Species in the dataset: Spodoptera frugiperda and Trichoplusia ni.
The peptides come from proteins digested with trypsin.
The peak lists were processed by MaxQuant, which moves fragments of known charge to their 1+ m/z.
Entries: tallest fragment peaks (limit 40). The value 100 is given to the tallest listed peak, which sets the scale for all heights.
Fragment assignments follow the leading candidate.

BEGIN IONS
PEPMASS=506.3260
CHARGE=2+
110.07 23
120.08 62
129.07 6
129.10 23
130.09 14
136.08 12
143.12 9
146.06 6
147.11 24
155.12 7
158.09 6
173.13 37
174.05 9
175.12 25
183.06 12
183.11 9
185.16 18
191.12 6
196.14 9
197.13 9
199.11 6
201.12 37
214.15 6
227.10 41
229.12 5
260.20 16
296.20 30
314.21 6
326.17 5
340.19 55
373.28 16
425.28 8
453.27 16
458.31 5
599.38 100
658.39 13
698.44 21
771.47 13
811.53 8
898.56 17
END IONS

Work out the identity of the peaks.
147.11 (y1), 260.20 (y2), 373.28 (y3), 599.38 (y5), 698.44 (y6), 811.53 (y7), 898.56 (y8), 201.12 (b2), 314.21 (b3), 129.10 (y1-H2O), 130.09 (y1-NH3), 183.11 (b2-H2O), 296.20 (b3-H2O), 173.13 (a2), 197.13 (internal-VP), 199.11 (internal-PE-CO), 227.10 (internal-PE), 326.17 (internal-VPE), 340.19 (internal-PEI), 453.27 (internal-PEIL)

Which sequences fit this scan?
LSLVPEILK
Probability: 99%

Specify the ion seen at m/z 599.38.
The peak at m/z 599.38 is assigned to y5, which represents the last 5 residues (PEILK), charge 1+.

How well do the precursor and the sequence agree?
The computed m/z is 506.3261; the error is therefore -0.1 ppm.

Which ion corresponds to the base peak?
The m/z 599.38 peak is y5, meaning the last 5 residues (PEILK), charge 1+.